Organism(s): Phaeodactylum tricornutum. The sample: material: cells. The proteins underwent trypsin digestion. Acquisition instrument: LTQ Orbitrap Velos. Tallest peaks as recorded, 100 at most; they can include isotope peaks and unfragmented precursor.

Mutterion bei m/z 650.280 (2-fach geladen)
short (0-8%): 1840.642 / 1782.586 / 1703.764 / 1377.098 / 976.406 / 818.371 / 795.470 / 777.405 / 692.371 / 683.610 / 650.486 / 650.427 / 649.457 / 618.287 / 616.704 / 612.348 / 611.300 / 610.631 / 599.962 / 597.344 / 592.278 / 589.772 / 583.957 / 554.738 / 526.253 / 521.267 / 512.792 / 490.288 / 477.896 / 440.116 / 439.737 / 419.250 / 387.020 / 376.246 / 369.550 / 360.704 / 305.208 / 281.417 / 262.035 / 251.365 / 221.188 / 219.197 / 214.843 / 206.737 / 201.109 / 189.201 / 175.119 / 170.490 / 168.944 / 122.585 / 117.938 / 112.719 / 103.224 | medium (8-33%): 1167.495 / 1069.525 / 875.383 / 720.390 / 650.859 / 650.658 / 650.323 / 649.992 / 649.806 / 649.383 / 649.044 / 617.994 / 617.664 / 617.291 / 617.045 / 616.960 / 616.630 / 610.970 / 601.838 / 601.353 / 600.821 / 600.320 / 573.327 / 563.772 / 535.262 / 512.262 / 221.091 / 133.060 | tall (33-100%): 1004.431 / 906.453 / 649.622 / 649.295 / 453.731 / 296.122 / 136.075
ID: [+304.2054]-NAT[+79.9663]FGEYGG
Match confidence: high, 99%
Runners-up: nothing close
Elemental formula: C47[13C]7H79N13[15N]O21P
Calculated mass: 1298.5487 Da
Stretches of unproven order: T3-F4
Ions assigned:
- 133.060: y2
- 296.122: y3
- 419.250: b1
- 490.288: b2
- 818.371: b4
- 875.383: b5
- 1004.431: b6
- 1167.495: b7
- 573.327: b3-H3PO4
- 720.390: b4-H3PO4
- 777.405: b5-H3PO4
- 906.453: b6-H3PO4
- 1069.525: b7-H3PO4
- 221.091: int. YG
- 136.075: imm Y
- 305.208: cleaved tag